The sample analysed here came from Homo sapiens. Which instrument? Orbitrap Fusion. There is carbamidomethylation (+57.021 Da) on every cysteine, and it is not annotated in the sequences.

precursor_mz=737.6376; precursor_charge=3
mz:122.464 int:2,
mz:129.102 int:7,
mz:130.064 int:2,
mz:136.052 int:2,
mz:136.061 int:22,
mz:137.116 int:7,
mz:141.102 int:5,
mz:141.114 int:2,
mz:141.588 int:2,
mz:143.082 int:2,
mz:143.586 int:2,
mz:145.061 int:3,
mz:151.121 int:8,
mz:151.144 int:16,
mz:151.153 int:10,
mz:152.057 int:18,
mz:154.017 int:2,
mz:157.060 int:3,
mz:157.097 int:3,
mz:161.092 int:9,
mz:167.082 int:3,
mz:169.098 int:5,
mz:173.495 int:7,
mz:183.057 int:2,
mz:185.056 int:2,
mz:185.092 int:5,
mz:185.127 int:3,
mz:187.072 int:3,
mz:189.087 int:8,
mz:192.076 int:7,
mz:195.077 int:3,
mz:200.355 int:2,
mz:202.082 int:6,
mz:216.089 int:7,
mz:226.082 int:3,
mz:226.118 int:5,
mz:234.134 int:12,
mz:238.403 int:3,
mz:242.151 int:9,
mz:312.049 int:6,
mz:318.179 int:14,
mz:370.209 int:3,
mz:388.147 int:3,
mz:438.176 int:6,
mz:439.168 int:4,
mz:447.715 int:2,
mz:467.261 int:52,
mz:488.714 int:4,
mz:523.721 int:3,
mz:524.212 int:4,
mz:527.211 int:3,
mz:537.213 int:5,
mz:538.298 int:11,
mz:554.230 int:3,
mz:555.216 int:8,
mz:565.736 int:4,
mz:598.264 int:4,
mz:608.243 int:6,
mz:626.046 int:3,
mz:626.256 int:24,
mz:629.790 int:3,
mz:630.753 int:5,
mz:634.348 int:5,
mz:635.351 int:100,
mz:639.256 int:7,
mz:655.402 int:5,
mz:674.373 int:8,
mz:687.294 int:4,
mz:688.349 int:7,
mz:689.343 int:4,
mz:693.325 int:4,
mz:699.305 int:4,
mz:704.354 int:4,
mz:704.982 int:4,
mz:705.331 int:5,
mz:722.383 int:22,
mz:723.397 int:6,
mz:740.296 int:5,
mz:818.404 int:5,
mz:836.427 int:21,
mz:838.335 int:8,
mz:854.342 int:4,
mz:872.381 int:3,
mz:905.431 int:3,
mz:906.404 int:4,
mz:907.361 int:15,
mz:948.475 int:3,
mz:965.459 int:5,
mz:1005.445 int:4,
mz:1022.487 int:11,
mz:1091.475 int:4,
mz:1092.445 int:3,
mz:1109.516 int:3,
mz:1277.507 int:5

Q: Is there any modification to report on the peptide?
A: Yes. Present: phosphorylation on S10 and a heavy SILAC label on R22.

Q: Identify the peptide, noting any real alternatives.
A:
1) TSGGDHAPDS(ph)PSGENSPAPQGR(+10) 0.95

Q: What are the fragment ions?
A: 185.127 (y(1)+); 242.151 (y(2)+); 370.209 (y(3)+); 467.261 (y(4)+); 234.134 (y(4)++); 538.298 (y(5)+); 635.351 (y(6)+); 318.179 (y(6)++); 722.383 (y(7)+); 836.427 (y(8)+); 965.459 (y(9)+); 1022.487 (y(10)+); 1109.516 (y(11)+); 687.294 (y(13)++); 189.087 (b(2)+); 555.216 (b(6)+); 626.256 (b(7)+); 838.335 (b(9)+); 537.213 (b(6)-H2O+); 608.243 (b(7)-H2O+); 907.361 (b(10)-H3PO4+); 1277.507 (b(14)-H3PO4+); 639.256 (b(14)-H3PO4++); 161.092 (a(2)+); 598.264 (a(7)+); 704.982 (prec-H3PO4+++); 141.102 (int AP-CO); 145.061 (int SG); 157.097 (int PS-CO); 167.082 (int PS-H2O); 169.098 (int AP); 185.092 (int PS); 187.072 (int GE); 202.082 (int NS); 226.118 (int PQ); 388.147 (int SGEN); 723.397 (y(7)+ isotope)

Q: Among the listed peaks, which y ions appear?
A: y1, y2, y3, y4, y5, y6, y7, y8, y9, y10, y11 and y13.

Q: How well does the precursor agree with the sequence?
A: The m/z should be 737.6373 in theory, so the error is +0.4 ppm.